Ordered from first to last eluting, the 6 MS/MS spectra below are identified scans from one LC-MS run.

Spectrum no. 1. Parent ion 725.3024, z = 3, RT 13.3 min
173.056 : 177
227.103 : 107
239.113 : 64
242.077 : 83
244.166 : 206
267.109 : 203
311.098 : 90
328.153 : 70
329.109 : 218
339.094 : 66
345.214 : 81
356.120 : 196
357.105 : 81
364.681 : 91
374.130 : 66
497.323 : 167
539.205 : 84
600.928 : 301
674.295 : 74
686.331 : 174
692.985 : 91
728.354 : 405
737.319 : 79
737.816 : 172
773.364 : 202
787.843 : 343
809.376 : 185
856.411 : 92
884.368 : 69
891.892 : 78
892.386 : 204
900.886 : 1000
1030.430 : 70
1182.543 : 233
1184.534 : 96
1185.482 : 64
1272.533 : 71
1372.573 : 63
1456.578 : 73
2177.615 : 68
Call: N[+0.9840]GSNPETTTSGGC[+57.0215]HSPEDTPK 90%
Theoretical neutral mass: 2172.8866 Da | Error: -0.6 ppm | Neutral mass: 2172.885 Da | Stretches of unproven order: N1-G2, S3-N4, P5-E6, T9-H14, P16-D18, P20-K21
Assigned peaks:
244.166 → y2 +PK
345.214 → y3 +T
686.331 → y6 +PED
773.364 → y7 +S
1372.573 → y13
737.319 → y14^2 +T
787.843 → y15^2 +T
900.886 → y17^2 +PE
173.056 → b2 +N[+0.9840]G
374.130 → b4 +SN
891.892 → y17-H2O^2
892.386 → y17-NH3^2
242.077 → b3-H2O
356.120 → b4-H2O
357.105 → b4-NH3
227.103 → int. PE
328.153 → int. PET

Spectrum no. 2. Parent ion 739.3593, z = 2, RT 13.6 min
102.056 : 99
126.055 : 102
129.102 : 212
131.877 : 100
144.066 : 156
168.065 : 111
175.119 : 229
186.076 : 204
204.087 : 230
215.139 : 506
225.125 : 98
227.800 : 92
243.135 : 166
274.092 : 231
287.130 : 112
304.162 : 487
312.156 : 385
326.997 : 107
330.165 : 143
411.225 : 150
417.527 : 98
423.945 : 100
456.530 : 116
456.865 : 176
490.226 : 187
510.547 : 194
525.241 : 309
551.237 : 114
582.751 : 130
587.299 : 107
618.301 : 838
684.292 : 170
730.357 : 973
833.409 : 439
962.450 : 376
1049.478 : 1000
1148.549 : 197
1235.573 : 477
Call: ELSVSESQKGEER 99%
Theoretical neutral mass: 1476.7056 Da | Error: -1.1 ppm | Neutral mass: 1476.704 Da | Stretches of unproven order: E1-L2, S7-K9, G10-E11
Assigned peaks:
175.119 → y1 +R
304.162 → y2 +E
490.226 → y4 +GE
833.409 → y7 +SQK
962.450 → y8 +E
1049.478 → y9 +S
525.241 → y9^2
1148.549 → y10 +V
1235.573 → y11 +S
618.301 → y11^2
243.135 → b2 +EL
330.165 → b3 +S
287.130 → y2-NH3
225.125 → b2-H2O
312.156 → b3-H2O
411.225 → b4-H2O
102.056 → a1
215.139 → a2
730.357 → p-H2O^2

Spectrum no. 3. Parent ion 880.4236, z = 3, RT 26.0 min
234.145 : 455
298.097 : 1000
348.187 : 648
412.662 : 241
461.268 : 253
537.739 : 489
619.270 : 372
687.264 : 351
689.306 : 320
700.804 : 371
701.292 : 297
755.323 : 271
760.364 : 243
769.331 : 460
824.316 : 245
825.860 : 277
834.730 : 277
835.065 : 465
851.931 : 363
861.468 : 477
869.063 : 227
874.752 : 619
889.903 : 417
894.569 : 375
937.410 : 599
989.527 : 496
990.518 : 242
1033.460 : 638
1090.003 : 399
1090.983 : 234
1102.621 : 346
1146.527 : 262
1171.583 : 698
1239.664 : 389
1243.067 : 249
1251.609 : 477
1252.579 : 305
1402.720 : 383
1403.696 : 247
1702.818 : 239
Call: HC[+57.0215]GFANHIHYYHLQSAELLNSK 99%
Theoretical neutral mass: 2638.2499 Da | Error: -0.4 ppm | Neutral mass: 2638.249 Da | Stretches of unproven order: G3-N6, S15-E17, S21-K22
Assigned peaks:
234.145 → y2 +SK
348.187 → y3 +N
461.268 → y4 +L
861.468 → y8
989.527 → y9 +Q
1102.621 → y10 +L
1239.664 → y11 +H
1402.720 → y12 +Y
851.931 → y14^2 +HY
1171.583 → y20^2
1251.609 → y21^2 +C[+57.0215]
298.097 → b2 +HC[+57.0215]
687.264 → b6
824.316 → b7 +H
412.662 → b7^2
937.410 → b8 +I
537.739 → b9^2 +H
619.270 → b10^2 +Y
700.804 → b11^2 +Y
769.331 → b12^2 +H
825.860 → b13^2 +L
889.903 → b14^2 +Q
1033.460 → b17^2 +SAE
1090.003 → b18^2 +L
1146.527 → b19^2 +L
1243.067 → y21-NH3^2
874.752 → p-NH3^3

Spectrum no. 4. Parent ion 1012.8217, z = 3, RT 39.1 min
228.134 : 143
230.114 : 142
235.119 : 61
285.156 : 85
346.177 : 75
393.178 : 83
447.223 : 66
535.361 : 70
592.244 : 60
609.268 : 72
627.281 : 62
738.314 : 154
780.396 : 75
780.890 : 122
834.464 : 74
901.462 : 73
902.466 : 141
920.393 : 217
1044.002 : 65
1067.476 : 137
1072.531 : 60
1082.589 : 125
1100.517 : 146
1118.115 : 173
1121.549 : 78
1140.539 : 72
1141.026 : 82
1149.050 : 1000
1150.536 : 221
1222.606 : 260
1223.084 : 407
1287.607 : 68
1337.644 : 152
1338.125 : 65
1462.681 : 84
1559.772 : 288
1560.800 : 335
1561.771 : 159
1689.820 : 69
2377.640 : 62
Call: ISYTQFPNSFYEPHQDFTSPDIFKK 90%
Theoretical neutral mass: 3035.4341 Da | Error: +3.0 ppm | Neutral mass: 3035.443 Da | Stretches of unproven order: I1-F6, N8-E12, P13-D16, F17-T18, S19-D21, I22-K25
Assigned peaks:
535.361 → y4
834.464 → y7 +SPD
1082.589 → y9 +FT
1559.772 → y13
780.396 → y13^2
1100.517 → y18^2
1149.050 → y19^2 +P
1140.539 → y19-NH3^2
346.177 → b3-H2O
447.223 → b4-H2O
393.178 → int. YTQ
609.268 → int. PNSFY
738.314 → int. PNSFYE

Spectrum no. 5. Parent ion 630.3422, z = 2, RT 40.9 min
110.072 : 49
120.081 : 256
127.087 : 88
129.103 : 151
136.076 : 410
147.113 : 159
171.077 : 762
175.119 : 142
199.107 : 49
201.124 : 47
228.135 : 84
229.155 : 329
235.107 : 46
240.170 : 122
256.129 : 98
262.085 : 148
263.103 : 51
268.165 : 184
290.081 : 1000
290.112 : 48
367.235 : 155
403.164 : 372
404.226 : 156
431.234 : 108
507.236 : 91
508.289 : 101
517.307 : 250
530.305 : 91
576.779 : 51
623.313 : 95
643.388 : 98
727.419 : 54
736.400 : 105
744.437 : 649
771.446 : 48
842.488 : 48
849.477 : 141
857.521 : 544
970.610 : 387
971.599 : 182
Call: [+43.0058]-DMLINILTQR 99%
Theoretical neutral mass: 1258.6704 Da | Error: -0.4 ppm | Neutral mass: 1258.670 Da | Stretches of unproven order: D1-M2, N5-I6, T8-Q9
Assigned peaks:
175.119 → y1 +R
404.226 → y3 +TQ
517.307 → y4 +L
744.437 → y6 +NI
857.521 → y7 +I
970.610 → y8 +L
290.081 → b2 +[+43.0058]-DM
403.164 → b3 +L
262.085 → a2
228.135 → int. IN

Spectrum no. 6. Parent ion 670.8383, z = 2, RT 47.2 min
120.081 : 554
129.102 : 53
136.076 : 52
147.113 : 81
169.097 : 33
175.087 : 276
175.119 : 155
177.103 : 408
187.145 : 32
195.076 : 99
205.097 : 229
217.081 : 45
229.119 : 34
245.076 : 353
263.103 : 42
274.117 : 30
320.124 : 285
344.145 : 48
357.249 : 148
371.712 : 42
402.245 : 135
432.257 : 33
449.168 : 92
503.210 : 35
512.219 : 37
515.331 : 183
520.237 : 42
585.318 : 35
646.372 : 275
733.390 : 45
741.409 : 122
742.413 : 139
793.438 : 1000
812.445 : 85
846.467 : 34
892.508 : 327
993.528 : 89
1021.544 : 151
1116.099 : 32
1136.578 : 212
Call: GFDEVFMINLR 99%
Theoretical neutral mass: 1339.6595 Da | Error: +1.9 ppm | Neutral mass: 1339.662 Da | Stretches of unproven order: G1-F2, N9-L10
Assigned peaks:
175.119 → y1 +R
402.245 → y3 +NL
515.331 → y4 +I
646.372 → y5 +M
793.438 → y6 +F
892.508 → y7 +V
1021.544 → y8 +E
1136.578 → y9 +D
205.097 → b2 +GF
320.124 → b3 +D
449.168 → b4 +E
177.103 → a2
217.081 → int. DE-CO
229.119 → int. EV
245.076 → int. DE
263.103 → int. FD
344.145 → int. DEV
120.081 → Imm-F

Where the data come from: This one is from Homo sapiens. Sample conditions: run type: fraction series; strain: MHCC97H; material: cells; health: hepatocellular carcinoma; method: Q Exactive, data-dependent LC-MS/MS; fraction: fraction 13. Fragmentation method: HCD.